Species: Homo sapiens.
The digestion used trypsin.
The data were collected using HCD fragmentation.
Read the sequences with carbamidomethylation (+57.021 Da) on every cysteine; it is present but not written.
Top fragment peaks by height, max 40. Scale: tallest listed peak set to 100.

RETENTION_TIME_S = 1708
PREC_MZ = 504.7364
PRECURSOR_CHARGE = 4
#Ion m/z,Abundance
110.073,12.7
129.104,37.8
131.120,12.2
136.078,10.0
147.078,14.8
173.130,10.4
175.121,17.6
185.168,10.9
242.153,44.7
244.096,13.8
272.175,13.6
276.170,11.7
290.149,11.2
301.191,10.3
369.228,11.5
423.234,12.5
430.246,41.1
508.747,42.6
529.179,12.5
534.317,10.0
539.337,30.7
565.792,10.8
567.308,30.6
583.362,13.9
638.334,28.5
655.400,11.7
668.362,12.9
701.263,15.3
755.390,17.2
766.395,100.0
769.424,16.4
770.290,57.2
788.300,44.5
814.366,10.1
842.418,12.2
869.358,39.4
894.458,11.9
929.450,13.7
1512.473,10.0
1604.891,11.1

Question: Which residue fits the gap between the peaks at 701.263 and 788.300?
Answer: Observed 87.037, residue mass 87.032, matched to serine (S).

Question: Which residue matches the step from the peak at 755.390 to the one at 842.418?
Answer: The match is serine (S): gap 87.028, residue mass 87.032.

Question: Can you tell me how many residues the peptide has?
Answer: Residue count: 19.

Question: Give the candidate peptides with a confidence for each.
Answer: M[Oxidation]DHETASVLSSSSTHSAPR
Certainty: 99%
Alternative assignments: none

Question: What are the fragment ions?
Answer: 110.073 imm. H, 175.121 y1, 272.175 y2, 430.246 y4, 508.747 y10 2+, 529.179 b4, 567.308 y5, 668.362 y6, 701.263 b6, 755.390 y7, 770.290 b7-H2O, 788.300 b7, 842.418 y8, 869.358 b8-H2O, 929.450 y9

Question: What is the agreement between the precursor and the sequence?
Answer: The calculated m/z equals 504.7326; accordingly, the error equals +7.5 ppm.

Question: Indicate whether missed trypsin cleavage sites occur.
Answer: Zero.